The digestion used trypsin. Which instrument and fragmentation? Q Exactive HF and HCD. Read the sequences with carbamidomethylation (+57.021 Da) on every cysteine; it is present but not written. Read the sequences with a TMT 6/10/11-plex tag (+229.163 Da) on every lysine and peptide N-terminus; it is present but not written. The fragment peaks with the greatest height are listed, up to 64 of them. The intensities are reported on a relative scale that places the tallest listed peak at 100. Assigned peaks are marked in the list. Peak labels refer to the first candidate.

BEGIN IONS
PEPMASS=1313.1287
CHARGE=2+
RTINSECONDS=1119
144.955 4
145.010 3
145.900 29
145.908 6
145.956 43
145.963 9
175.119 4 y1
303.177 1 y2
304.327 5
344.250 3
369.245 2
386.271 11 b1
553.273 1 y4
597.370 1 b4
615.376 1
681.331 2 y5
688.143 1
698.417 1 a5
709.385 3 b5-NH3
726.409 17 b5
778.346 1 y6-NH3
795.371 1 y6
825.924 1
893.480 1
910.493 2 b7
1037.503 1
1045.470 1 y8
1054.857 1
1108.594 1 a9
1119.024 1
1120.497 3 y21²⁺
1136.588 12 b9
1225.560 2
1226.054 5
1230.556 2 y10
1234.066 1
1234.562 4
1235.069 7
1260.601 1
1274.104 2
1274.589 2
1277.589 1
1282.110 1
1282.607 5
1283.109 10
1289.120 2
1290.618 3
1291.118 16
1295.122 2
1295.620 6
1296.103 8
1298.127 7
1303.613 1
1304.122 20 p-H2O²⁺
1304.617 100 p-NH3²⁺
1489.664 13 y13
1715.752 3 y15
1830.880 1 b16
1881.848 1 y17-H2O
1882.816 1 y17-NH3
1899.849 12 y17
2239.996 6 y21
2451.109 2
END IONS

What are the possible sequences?
RPGGEPSPEGTTGQSYNQYSQR
Certainty: 99%

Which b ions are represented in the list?
b1, b4, b5, b7, b9 and b16.

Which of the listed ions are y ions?
y1, y2, y4, y5, y6, y8, y10, y13, y15, y17 and y21.